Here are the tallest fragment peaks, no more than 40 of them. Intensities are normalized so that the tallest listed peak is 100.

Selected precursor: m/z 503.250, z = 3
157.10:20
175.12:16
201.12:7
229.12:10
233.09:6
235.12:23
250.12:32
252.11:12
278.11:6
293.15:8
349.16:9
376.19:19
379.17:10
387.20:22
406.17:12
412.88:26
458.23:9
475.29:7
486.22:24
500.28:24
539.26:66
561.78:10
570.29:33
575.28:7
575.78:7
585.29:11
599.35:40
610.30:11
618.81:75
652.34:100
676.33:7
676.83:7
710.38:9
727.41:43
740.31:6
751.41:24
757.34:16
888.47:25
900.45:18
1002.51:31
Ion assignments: 157.10 is b1, 175.12 is y1, 235.12 is internal-PH, 252.11 is internal-HN, 349.16 is internal-PHN, 376.19 is y3, 379.17 is b6^2, 412.88 is y10^3, 486.22 is internal-PHNH, 539.26 is y4, 561.78 is y9-NH3^2, 570.29 is y9^2, 585.29 is internal-PHNHV, 618.81 is y10^2, 652.34 is y5, 676.33 is y11^2, 676.83 is y11^2 isotope, 740.31 is b6-NH3, 751.41 is y6, 757.34 is b6, 888.47 is y7, 1002.51 is y8
Possible sequences:
- (carb)-LDPHNHVLYSNR (99%)
Elemental formula: C65H98N22O20
Share of listed intensity explained: 67%
Bond coverage: 10 of 11
Organism: Homo sapiens
Neutral mass: 1506.728 Da

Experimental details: Organism(s): Homo sapiens. Recorded for this sample: strain: NB4; material: cells; medium: RPMI-1640; method: label-free nanoLC-MS/MS, Q Exactive, Top10 HCD. Proteins were subjected to digestion with trypsin. Fragmentation by HCD.